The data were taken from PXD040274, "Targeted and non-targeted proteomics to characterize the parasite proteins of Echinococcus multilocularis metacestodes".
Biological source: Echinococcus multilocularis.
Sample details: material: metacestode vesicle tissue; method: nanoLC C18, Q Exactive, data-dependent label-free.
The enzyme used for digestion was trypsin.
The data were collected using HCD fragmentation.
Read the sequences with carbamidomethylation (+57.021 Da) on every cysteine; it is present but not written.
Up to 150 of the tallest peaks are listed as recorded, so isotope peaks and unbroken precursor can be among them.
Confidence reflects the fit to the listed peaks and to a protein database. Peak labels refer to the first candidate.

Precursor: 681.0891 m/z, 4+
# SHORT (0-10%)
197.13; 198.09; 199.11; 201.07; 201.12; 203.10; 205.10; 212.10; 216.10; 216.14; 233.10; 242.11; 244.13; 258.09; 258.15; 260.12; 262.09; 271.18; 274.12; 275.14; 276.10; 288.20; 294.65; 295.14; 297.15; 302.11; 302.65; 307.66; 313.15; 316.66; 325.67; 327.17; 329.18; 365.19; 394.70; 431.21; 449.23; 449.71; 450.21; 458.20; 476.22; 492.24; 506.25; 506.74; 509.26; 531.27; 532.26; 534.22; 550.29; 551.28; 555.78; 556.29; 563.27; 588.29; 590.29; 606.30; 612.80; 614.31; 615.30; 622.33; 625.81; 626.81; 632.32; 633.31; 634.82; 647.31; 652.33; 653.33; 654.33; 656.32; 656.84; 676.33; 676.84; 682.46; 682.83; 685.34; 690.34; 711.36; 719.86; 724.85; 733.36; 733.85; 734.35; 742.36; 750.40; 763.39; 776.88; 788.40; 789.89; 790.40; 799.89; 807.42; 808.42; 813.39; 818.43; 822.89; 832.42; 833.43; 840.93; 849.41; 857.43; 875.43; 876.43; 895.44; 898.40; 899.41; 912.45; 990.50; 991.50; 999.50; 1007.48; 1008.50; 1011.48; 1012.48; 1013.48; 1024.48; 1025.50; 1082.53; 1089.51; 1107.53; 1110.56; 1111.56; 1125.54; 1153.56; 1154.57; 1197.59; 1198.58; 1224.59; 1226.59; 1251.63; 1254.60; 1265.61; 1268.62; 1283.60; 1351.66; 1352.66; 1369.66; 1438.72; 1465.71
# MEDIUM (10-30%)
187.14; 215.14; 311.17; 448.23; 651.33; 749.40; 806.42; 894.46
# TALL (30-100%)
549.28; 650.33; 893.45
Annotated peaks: 187.14 (a(2)) | 197.13 (b(2)-H2O) | 198.09 (int. TN-H2O) | 199.11 (int. PT) | 201.12 (int. VT) | 203.10 (int. TT) | 205.10 (int. TM-CO) | 212.10 (int. NP) | 215.14 (b(2)) | 216.10 (int. TN) | 233.10 (int. TM) | 242.11 (int. SAT-H2O) | 244.13 (int. SGV) | 258.09 (int. MSG-H2O) | 258.15 (int. VSA) | 260.12 (int. SAT) | 262.09 (int. TC) | 271.18 (y(2)-NH3) | 274.12 (int. CL) | 275.14 (y(4)++) | 276.10 (int. MSG) | 288.20 (y(2)) | 295.14 (int. TNP-H2O) | 311.17 (b(3)-H2O) | 313.15 (int. TNP) | 316.66 (y(5)-H2O++) | 325.67 (y(5)++) | 329.18 (b(3)) | 365.19 (int. LNH) | 394.70 (y(7)-H2O++) | 431.21 (y(3)-NH3) | 448.23 (y(3)) | 449.23 (y(3) isotope) | 476.22 (int. NPTY) | 509.26 (b(5)-H2O) | 531.27 (y(4)-H2O) | 532.26 (y(4)-NH3) | 534.22 (int. PTYGD) | 549.28 (y(4)) | 550.29 (y(4) isotope) | 563.27 (y(10)++) | 632.32 (y(5)-H2O) | 633.31 (y(5)-NH3) | 650.33 (y(5)) | 651.33 (y(5) isotope) | 652.33 (y(5) 2nd isotope) | 653.33 (y(5) 3rd isotope) | 682.83 (y(13)-H2O++) | 690.34 (b(6)) | 711.36 (b(13)-NH3++) | 749.40 (y(6)) | 750.40 (y(6) isotope) | 763.39 (b(14)++) | 788.40 (y(7)-H2O) | 789.89 (b(15)-H2O++) | 790.40 (b(15)-NH3++) | 806.42 (y(7)) | 807.42 (y(7) isotope) | 808.42 (y(7) 2nd isotope) | 875.43 (y(8)-H2O) | 876.43 (y(8)-H2O isotope) | 893.45 (y(8)) | 894.46 (y(8) isotope) | 1024.48 (y(9)) | 1089.51 (b(10)) | 1107.53 (y(10)-H2O) | 1125.54 (y(10)) | 1265.61 (y(12)-H2O) | 1283.60 (y(12)) | 1438.72 (b(13))
Sequences that fit:
  LTNPTYGDLNHLVSATMSGVTTCLR - 99%
Molecular formula: C115H189N33O39S2; Theoretical neutral mass: 2720.3262 Da; Precursor error: +0.4 ppm; Backbone bonds with an ion: 15 of 24; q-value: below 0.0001; Residues whose order the peaks leave open: L1-T2, P4-Y6, G7-N10, H11-V13, L24-R25